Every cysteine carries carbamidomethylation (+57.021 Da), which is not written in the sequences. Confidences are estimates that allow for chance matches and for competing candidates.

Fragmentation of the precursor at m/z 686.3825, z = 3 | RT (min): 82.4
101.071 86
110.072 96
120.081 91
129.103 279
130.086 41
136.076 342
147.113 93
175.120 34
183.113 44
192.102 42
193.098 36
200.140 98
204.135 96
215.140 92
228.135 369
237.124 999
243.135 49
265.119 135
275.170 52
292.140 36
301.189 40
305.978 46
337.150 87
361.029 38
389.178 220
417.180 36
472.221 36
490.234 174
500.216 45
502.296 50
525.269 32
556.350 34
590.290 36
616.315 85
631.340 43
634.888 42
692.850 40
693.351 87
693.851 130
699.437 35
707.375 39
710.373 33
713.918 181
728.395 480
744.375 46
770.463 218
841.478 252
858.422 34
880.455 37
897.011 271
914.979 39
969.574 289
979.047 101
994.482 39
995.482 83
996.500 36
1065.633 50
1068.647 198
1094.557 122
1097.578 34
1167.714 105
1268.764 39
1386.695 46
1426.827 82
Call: TYN[Ammonia-loss]GVLGTTVVKLPELNAGK (prob. 70%); other (prob. 30%)
Precursor neutral mass: 2056.126 Da
Explained peaks:
mz,ion
129.10,y1-H2O
130.09,y1-NH3
136.08,imm Y
147.11,y1
200.14,internal-LN-CO
204.14,y2
215.14,internal-EL-CO
228.14,internal-LN
237.12,a2
243.14,internal-EL
265.12,b2
275.17,y3
417.18,internal-YN[Ammonia-loss]GV
500.22,b5-H2O
502.30,y5
525.27,internal-PELNA
631.34,y6
634.89,y12++
713.92,y14++
728.40,y7
770.46,y15++
841.48,y8
897.01,y18++
969.57,y9
1068.65,y10
1167.71,y11
1268.76,y12
1426.83,y14

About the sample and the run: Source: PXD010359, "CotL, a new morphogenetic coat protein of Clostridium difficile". Source species: Clostridioides difficile 630. Proteolytic enzyme: trypsin. Note that the data were acquired on Q Exactive HF with HCD fragmentation.